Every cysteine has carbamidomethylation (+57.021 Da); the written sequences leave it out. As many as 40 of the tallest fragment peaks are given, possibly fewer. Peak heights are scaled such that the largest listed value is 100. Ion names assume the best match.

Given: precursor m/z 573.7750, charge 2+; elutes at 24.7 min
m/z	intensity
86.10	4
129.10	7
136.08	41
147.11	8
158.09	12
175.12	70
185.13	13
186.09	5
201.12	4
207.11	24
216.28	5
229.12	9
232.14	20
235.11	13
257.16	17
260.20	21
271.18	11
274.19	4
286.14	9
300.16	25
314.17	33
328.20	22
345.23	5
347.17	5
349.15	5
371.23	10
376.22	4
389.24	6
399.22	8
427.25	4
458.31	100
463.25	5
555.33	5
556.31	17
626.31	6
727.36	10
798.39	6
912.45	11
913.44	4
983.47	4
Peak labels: y1 +K at 147.11, y4 +AAS at 376.22, y5 +S at 463.25, y6 +Y at 626.31, y7 +T at 727.36, y8 +A at 798.39, y9 +N at 912.45, y10 +A at 983.47, b2 +YA at 235.11, b3 +N at 349.15, y1-H2O at 129.10, a2 at 207.11, Y immonium at 136.08
Peptide candidates:
  YANATYSAASK (confident)
Calculated monoisotopic mass: 1145.5353 Da
Precursor mass error: +0.1 ppm
Matched intensity: 24%
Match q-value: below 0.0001
Protein match: ATP synthase O subunit, mitochondrial (Esi_0136_0068, D7FJT6)
Position in protein: 133-143
Stretches of unproven order: A8-S10

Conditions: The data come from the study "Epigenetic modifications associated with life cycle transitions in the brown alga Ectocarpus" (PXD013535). Species of origin: Ectocarpus siliculosus. The sample: strain: Ec32; material: histones from isolated nuclei; extract: acid-extracted histones, SDS-PAGE gel band, protease digest. The protease used was trypsin. Setup: Q Exactive HF-X, HCD.